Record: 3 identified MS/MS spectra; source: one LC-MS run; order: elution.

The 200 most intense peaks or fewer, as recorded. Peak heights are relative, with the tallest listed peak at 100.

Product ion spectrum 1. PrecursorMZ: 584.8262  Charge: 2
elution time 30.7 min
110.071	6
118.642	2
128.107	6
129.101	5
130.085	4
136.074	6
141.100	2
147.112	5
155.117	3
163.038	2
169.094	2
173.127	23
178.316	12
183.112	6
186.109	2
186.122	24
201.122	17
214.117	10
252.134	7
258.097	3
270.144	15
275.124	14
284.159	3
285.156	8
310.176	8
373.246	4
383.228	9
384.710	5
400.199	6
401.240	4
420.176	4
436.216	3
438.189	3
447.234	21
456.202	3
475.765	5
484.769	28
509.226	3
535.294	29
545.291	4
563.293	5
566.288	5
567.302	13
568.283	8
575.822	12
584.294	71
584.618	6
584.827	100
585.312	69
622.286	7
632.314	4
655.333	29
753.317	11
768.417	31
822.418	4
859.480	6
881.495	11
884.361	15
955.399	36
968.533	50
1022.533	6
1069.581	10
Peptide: VTSLIAHHYK (0.99)
Assigned peaks:
147.112	y1
310.176	y2
447.234	y3
655.333	y5
768.417	y6
384.710	y6(2+)
881.495	y7
968.533	y8
484.769	y8(2+)
1069.581	y9
535.294	y9(2+)
201.122	b2
401.240	b4
859.480	b8
1022.533	b9
129.101	y1-H2O
130.085	y1-NH3
566.288	y4-H2O
475.765	y8-H2O(2+)
183.112	b2-H2O
270.144	b3-H2O
383.228	b4-H2O
173.127	a2
373.246	a4
575.822	prec-H2O(2+)
584.827	prec(2+)
275.124	internal HH
438.189	internal HHY
509.226	internal AHHY
110.071	imm H
136.074	imm Y

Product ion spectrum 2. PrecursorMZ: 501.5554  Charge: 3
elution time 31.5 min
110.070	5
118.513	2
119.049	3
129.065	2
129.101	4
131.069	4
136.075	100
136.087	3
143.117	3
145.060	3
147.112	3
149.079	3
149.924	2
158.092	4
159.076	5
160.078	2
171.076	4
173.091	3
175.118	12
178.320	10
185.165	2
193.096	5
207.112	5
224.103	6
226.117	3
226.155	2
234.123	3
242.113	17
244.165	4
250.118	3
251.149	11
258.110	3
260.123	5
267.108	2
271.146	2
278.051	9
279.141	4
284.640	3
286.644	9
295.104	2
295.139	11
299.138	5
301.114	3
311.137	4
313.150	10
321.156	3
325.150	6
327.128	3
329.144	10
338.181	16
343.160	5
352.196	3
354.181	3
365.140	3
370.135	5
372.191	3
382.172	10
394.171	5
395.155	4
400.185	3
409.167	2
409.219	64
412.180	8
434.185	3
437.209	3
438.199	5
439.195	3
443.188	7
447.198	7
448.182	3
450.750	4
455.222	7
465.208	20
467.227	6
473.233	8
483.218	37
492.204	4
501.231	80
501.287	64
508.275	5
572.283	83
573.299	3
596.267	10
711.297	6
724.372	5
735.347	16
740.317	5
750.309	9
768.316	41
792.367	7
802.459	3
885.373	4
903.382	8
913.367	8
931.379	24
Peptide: LHTDEN[Deamidated]GYYAYR (0.99)
Assigned peaks:
175.118	y1
338.181	y2
409.219	y3
572.283	y4
286.644	y4(2+)
735.347	y5
792.367	y6
251.149	b2
352.196	b3
467.227	b4
596.267	b5
711.297	b6
768.316	b7
931.379	b8
158.092	y1-NH3
321.156	y2-NH3
750.309	b7-H2O
913.367	b8-H2O
740.317	a7
903.382	a8
110.070	imm H
136.075	imm Y

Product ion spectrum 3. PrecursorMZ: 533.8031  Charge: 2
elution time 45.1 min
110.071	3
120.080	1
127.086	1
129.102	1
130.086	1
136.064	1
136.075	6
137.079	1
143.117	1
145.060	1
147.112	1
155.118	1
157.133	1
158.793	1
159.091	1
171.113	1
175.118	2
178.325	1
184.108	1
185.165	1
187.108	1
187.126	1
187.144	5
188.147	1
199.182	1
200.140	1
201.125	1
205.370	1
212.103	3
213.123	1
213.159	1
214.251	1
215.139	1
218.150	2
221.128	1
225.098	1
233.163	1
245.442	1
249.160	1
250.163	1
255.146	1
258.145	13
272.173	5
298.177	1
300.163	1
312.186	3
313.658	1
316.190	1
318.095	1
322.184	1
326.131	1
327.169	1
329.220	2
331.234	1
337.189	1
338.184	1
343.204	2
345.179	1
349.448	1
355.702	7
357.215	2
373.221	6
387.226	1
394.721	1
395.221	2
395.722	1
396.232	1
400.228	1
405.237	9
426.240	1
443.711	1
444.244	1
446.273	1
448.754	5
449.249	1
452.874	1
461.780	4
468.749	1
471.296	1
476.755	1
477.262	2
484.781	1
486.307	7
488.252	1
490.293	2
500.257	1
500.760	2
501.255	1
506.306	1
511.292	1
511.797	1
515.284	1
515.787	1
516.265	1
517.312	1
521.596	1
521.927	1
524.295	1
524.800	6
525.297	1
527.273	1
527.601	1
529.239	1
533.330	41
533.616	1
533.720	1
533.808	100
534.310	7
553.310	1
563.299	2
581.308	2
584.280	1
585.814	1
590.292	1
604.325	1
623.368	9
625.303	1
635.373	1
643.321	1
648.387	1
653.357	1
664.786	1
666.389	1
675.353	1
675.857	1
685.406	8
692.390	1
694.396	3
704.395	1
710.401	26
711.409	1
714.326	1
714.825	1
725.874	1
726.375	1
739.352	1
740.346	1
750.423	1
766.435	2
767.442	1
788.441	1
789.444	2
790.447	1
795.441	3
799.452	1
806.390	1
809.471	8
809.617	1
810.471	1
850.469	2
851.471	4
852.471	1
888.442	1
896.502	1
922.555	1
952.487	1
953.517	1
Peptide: SGLVSHLTPR (0.99)
Assigned peaks:
175.118	y1
272.173	y2
373.221	y3
486.307	y4
623.368	y5
312.186	y5(2+)
710.401	y6
355.702	y6(2+)
809.471	y7
405.237	y7(2+)
922.555	y8
461.780	y8(2+)
490.293	y9(2+)
145.060	b2
258.145	b3
357.215	b4
444.244	b5
581.308	b6
694.396	b7
795.441	b8
255.146	y2-NH3
692.390	y6-H2O
396.232	y7-H2O(2+)
426.240	b5-H2O
563.299	b6-H2O
329.220	a4
553.310	a6
767.442	a8
524.800	prec-H2O(2+)
533.808	prec(2+)
143.117	internal GL-CO
171.113	internal GL
185.165	internal LV-CO
187.108	internal VS
187.144	internal LT-CO
213.159	internal LV
215.139	internal LT
225.098	internal SH
338.184	internal SHL
110.071	imm H
188.147	internal LT-CO iso1
525.297	prec-H2O(2+) iso1
534.310	prec(2+) iso1
711.409	y6 iso1
810.471	y7 iso1

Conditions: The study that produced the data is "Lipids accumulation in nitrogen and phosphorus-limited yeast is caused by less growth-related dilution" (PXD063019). Species listed for the study: Yarrowia lipolytica and Rhodotorula toruloides. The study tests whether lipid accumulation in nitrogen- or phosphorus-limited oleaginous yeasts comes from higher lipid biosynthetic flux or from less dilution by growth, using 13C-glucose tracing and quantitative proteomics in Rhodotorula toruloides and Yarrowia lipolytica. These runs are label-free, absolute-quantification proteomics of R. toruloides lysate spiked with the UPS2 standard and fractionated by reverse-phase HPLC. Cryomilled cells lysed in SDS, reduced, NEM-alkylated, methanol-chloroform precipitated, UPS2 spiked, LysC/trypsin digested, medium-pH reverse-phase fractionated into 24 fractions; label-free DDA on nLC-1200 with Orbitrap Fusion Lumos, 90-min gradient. Sample details: strain: IFO0880; material: cells; method: label-free data-dependent acquisition, Orbitrap Fusion Lumos. Digestion was done with trypsin. Fragmented by HCD.